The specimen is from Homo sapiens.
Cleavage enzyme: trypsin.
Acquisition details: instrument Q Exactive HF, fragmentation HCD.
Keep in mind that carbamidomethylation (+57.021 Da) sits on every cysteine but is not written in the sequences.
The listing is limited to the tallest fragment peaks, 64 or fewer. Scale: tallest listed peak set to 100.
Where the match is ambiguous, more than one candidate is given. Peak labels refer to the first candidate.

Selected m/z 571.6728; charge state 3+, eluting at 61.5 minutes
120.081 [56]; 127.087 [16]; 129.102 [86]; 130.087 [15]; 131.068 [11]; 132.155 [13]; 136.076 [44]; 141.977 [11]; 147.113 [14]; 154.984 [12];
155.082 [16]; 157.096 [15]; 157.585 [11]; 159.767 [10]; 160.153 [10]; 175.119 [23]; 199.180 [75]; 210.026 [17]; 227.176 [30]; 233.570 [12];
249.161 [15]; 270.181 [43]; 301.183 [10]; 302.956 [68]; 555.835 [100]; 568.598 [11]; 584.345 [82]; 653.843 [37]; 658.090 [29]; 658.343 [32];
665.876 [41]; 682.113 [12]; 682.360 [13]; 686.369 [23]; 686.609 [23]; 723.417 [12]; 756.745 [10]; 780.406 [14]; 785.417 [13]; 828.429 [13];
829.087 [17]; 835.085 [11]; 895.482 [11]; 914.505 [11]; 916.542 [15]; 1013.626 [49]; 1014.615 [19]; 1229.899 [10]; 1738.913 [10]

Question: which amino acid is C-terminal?
That is arginine (R).

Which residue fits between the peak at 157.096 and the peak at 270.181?
Peak-to-peak difference 113.085; matches leucine or isoleucine (L/I), residue mass 113.084.

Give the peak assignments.
mz,ion
129.102,a2
136.076,imm(Y)
157.096,b2
175.119,y1
270.181,b3
555.835,y11^2+
584.345,y12^2+
665.876,y13^2+

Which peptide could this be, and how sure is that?
GVLLYGPPGTGKTLLAR [99%]

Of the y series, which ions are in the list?
y1, y11, y12 and y13.

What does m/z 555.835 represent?
The ion observed at m/z 555.835 is y11^2+. It represents the last 11 residues (PPGTGKTLLAR), charge 2+.